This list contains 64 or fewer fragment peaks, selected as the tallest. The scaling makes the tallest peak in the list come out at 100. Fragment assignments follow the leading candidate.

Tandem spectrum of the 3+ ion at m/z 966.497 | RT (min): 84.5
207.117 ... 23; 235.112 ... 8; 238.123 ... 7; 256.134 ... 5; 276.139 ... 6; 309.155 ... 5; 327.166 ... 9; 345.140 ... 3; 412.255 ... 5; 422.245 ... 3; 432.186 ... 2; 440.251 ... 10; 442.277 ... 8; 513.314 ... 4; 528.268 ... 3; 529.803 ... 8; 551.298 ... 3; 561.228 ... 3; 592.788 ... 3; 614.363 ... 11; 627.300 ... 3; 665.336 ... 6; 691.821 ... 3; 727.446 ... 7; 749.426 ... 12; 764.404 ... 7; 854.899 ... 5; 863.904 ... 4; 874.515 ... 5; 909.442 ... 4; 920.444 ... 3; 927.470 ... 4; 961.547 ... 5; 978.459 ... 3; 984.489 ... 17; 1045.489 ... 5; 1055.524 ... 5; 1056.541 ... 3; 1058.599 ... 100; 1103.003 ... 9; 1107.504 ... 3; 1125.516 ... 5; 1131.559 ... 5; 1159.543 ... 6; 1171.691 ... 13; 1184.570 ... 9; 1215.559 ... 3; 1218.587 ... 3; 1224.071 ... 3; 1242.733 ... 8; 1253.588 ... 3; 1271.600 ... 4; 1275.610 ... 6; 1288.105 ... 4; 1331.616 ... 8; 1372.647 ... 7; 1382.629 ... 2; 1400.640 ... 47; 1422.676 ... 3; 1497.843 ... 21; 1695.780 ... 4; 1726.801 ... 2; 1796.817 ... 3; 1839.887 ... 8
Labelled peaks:
mz,ion
327.166,internal-PGTA
440.251,internal-PGTAL
442.277,y4
513.314,y5
528.268,b10++
529.803,y10++
592.788,b11++
614.363,y6
627.300,b12-H2O++
691.821,b13-H2O++
727.446,y7
749.426,y15++
854.899,b17-H2O++
863.904,b17++
874.515,y8
920.444,b18++
961.547,y9
984.489,b9
1055.524,b10
1058.599,y10
1171.691,y11
1184.570,b11
1253.588,b12-H2O
1271.600,b12
1372.647,a13
1382.629,b13-H2O
1400.640,b13
1497.843,y15
1726.801,b17
1839.887,b18
Assignment: FQPRPEASAAESEPGTALPSFITAPVAR
Certainty: 99%
Modified residues: none; Calculated monoisotopic mass: 2896.4719 Da; Share of listed intensity explained: 66%; Bonds covered: 13 of 27; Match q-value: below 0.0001; Source protein: DUF4167 domain-containing protein (F7D13_13805, A0ABX6ELI3); Position in protein: 198-225; Precursor neutral mass: 2896.469 Da
Likely also present: TFSGAEVDGVHTGSEFGSFGYVNNYVR, charge 3, m/z 966.11; its peaks: y5 665.336, y6 764.404, y7 927.470, y9 1131.559, y10 1218.587, y11 1275.610, y12 1422.676, y15 1695.780, y16 1796.817

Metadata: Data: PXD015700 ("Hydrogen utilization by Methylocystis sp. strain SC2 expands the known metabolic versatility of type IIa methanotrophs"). The sample was taken from Methylocystis hydrogenophila. The sample: strain: SC2; material: cells. Cleaved with trypsin. Instrument used: Q Exactive.